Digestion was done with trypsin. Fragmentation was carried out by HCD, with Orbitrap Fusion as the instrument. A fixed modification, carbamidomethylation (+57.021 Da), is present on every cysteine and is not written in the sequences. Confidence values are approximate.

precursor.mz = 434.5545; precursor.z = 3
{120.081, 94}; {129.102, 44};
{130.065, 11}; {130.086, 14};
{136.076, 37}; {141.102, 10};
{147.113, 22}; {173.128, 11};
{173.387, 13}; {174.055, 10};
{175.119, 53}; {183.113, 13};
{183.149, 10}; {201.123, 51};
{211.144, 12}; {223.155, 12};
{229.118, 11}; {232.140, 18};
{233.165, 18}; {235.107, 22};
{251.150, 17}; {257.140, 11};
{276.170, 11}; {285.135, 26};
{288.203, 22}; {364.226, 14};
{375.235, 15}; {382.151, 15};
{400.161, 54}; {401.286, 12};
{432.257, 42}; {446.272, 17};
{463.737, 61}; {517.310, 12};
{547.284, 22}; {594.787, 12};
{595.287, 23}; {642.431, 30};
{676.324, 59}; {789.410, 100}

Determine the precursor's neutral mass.
Multiplying (m/z − 1.00728) by 3 gives a neutral mass of 1300.642 Da.

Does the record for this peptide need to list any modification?
No modifications to list.

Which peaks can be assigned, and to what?
175.119 y1 +R; 232.140 y2 +G; 432.257 y4 +SI; 547.284 y5 +D; 676.324 y6 +E; 789.410 y7 +L; 463.737 y8 2+ +H; 594.787 y10 2+ +DF; 229.118 b2 +ID; 201.123 a2; 223.155 HL-CO internal; 251.150 HL internal; 257.140 FH-CO internal; 285.135 FH internal; 400.161 DFH internal; 120.081 immonium F

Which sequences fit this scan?
IDFHLEDSIGR
Match confidence: 99%

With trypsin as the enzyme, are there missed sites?
Count: 0.

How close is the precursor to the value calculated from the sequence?
Calc. m/z 434.5543, error +0.4 ppm.